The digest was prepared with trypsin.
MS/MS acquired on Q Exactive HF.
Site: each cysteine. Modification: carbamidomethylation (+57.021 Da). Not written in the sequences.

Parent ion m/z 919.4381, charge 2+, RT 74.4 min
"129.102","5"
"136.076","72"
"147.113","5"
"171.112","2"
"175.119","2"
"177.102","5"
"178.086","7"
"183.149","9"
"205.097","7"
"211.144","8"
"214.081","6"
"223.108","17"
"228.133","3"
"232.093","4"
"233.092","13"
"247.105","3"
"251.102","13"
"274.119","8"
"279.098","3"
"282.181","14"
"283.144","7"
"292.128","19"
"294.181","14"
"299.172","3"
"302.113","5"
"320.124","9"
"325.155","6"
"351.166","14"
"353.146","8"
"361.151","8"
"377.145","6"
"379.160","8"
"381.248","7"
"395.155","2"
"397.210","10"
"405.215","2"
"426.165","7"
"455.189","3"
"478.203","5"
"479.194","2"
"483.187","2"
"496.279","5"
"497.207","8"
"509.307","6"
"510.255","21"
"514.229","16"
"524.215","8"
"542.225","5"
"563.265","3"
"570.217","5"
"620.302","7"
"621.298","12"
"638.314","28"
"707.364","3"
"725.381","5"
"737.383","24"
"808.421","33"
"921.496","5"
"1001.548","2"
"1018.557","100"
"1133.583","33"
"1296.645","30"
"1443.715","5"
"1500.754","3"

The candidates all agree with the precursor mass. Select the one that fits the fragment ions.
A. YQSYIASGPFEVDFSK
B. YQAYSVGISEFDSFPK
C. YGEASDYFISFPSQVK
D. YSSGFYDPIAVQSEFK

Best fit: D

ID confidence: secure, 99%
Fragment ions: 129.102 -> y1-H2O; 136.076 -> immonium Y; 147.113 -> y1; 171.112 -> internal AV; 177.102 -> internal GF-CO; 183.149 -> internal PI-CO; 205.097 -> internal GF; 211.144 -> internal PI; 214.081 -> internal SSG-H2O; 223.108 -> a2; 228.133 -> internal VQ; 232.093 -> internal SSG; 233.092 -> b2-H2O; 251.102 -> b2; 274.119 -> internal SGF-H2O; 279.098 -> internal YD; 282.181 -> internal PIA; 292.128 -> internal SGF; 294.181 -> y2; 299.172 -> internal AVQ; 320.124 -> b3-H2O; 377.145 -> b4-H2O; 379.160 -> internal SSGF; 381.248 -> internal PIAV; 395.155 -> b4; 397.210 -> internal DPIA; 405.215 -> y3-H2O; 426.165 -> internal FYD; 455.189 -> internal SGFY; 483.187 -> internal GFYD; 509.307 -> internal PIAVQ; 510.255 -> y4; 514.229 -> a5; 524.215 -> b5-H2O; 542.225 -> b5; 620.302 -> y5-H2O; 638.314 -> y5; 737.383 -> y6; 808.421 -> y7; 921.496 -> y8; 1018.557 -> y9; 1133.583 -> y10; 1296.645 -> y11; 1443.715 -> y12